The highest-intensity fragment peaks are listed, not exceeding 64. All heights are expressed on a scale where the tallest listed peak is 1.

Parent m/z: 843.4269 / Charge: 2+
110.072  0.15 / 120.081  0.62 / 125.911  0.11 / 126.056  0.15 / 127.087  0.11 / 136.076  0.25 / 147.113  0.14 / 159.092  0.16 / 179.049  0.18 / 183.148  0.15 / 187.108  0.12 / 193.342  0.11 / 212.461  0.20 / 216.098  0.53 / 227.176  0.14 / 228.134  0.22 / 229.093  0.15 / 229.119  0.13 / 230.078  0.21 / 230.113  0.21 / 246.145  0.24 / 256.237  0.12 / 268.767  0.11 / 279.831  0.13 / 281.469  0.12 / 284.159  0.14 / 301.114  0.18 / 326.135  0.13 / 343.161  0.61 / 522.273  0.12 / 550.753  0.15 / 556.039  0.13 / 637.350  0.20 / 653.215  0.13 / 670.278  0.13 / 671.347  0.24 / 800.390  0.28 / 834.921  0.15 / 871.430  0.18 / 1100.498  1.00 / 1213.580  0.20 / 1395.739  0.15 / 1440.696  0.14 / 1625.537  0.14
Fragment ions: 246.145 = y_2 +NL, 671.347 = b_6, 800.390 = b_7 +E, 871.430 = b_8 +A, 1100.498 = b_10 +ND, 550.753 = b_10(2+), 1213.580 = b_11 +I, 1440.696 = b_13 +LN, 228.134 = y_2-H2O, 229.119 = y_2-NH3, 343.161 = y_3-NH3, 834.921 = prec-NH3(2+), 301.114 = internal-AND
Candidates:
1. GRDTLQEANDILNNL (probable, 90%)
PTMs: none; Chemical formula: C69H116N22O27; Error: +0.7 ppm; Backbone bonds with an ion: 6 of 14; Protein match: Laminin subunit gamma-1 (LAMC1, P11047); Organism: Homo sapiens; Termini: one end was not made by the enzyme

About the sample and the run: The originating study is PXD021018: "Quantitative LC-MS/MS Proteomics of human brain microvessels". In terms of species, the sample is from Homo sapiens. Sample conditions: material: brain microvessels; extract: tryptic peptides (FASP). The proteins were cleaved with trypsin. The mass spectrometer used was Q Exactive HF, with HCD as the fragmentation method.